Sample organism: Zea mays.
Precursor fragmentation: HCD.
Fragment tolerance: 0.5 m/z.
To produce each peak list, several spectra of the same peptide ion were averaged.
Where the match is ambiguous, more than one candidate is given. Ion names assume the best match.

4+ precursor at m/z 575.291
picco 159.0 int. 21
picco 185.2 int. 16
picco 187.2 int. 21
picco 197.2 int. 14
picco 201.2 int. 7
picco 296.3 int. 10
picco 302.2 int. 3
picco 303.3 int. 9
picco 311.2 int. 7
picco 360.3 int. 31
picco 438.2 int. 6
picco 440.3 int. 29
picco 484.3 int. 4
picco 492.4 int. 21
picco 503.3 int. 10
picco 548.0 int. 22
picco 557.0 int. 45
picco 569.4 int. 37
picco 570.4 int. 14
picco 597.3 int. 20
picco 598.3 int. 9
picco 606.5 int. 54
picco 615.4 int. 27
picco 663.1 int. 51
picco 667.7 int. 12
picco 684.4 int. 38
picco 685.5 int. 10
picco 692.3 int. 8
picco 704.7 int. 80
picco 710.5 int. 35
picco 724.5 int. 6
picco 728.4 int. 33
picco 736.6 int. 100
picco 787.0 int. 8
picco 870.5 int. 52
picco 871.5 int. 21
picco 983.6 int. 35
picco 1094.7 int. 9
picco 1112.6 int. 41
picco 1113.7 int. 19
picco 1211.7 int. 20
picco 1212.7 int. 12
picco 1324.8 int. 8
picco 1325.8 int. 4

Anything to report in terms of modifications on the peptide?
Yes. Reportable: oxidation on M8.

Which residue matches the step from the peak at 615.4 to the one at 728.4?
The separation is 113.0, consistent with leucine or isoleucine (L/I) at residue mass 113.1.

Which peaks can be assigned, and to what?
303.3 = y2, 440.3 = y3, 569.4 = y4, 684.4 = y5, 870.5 = y6, 983.6 = y7, 492.4 = y7++, 1112.6 = y8, 557.0 = y8++, 1211.7 = y9, 606.5 = y9++, 1324.8 = y10, 663.1 = y10++, 736.6 = y11++, 615.4 = b5, 728.4 = b6, 1094.7 = y8-H2O, 484.3 = b4-NH3, 710.5 = b6-H2O, 597.3 = b5-H2O or y9-H2O++, 159.0 = immonium W, 570.4 = y4 13C, 685.5 = y5 13C, 871.5 = y6 13C, 1113.7 = y8 13C, 1212.7 = y9 13C, 1325.8 = y10 13C

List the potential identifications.
EELENLVM(ox)LVELWDEHRK 0.99

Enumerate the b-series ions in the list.
b5 and b6.

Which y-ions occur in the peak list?
y2, y3, y4, y5, y6, y7, y8, y9, y10 and y11.

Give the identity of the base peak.
m/z 736.6 is due to y11++, that is, the last 11 residues (MLVELWDEHRK), charge 2+.